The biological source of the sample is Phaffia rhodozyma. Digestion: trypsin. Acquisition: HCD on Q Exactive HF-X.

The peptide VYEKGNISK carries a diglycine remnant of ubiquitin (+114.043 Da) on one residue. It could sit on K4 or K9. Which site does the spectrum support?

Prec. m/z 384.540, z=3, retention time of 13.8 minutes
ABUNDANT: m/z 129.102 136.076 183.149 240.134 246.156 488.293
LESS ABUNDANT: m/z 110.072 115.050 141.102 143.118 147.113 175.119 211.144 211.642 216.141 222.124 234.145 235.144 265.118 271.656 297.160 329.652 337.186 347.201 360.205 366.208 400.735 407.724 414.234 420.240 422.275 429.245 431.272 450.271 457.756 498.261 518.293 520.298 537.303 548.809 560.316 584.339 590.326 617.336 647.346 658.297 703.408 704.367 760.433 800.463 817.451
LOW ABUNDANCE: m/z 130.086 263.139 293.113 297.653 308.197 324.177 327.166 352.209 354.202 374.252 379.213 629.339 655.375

The site is K4, and the peptide is written VYEK[+114.0429]GNISK. Supporting ion data: y1 at 147.113, y2 at 234.145 and y5 at 518.293. Fit: K4, not K9.

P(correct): 0.98
Ions assigned: y1 at 147.11; y2 at 234.15; y5 at 518.29; y6 at 760.43; y7^3 at 297.16; b2 at 263.14; y1-18 at 129.10; y1-17 at 130.09; a2 at 235.14; immonium Y at 136.08